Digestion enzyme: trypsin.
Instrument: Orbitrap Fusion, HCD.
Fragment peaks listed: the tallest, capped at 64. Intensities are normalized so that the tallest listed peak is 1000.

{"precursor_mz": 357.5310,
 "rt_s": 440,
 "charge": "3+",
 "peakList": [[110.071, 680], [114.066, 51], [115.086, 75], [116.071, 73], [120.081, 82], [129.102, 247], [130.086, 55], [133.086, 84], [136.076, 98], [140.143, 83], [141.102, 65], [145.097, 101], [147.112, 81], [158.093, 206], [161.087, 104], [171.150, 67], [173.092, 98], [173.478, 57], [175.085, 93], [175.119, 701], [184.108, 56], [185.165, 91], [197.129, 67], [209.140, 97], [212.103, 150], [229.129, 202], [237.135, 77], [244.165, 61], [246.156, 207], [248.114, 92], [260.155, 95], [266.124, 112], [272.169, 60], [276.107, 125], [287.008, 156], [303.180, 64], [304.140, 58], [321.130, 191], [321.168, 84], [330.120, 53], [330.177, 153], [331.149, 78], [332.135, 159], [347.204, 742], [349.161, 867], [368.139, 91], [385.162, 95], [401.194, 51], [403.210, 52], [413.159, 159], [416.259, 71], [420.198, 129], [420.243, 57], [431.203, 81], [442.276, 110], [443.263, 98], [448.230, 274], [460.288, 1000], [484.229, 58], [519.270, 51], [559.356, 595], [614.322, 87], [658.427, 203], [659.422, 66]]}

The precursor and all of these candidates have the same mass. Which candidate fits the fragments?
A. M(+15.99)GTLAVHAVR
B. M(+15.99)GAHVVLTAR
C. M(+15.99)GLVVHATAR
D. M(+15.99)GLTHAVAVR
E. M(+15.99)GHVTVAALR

Selected: B, M(+15.99)GAHVVLTAR. b and y ions matched: 1 for A, 7 for B, 3 for C, 1 for D and 1 for E.

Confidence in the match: 0.99
Assignments: 110.071: immonium H, 145.097: internal-TA-CO, 158.093: y1-NH3, 173.092: internal-TA, 175.119: y1, 209.140: internal-HV-CO, 212.103: b3-CH4SO, 229.129: y2-NH3, 237.135: internal-HV, 246.156: y2, 266.124: internal-GAH, 330.177: y3-NH3, 347.204: y3, 349.161: b4-CH4SO, 385.162: a4, 413.159: b4, 442.276: y4-H2O, 443.263: y4-NH3, 448.230: b5-CH4SO, 460.288: y4, 559.356: y5, 658.427: y6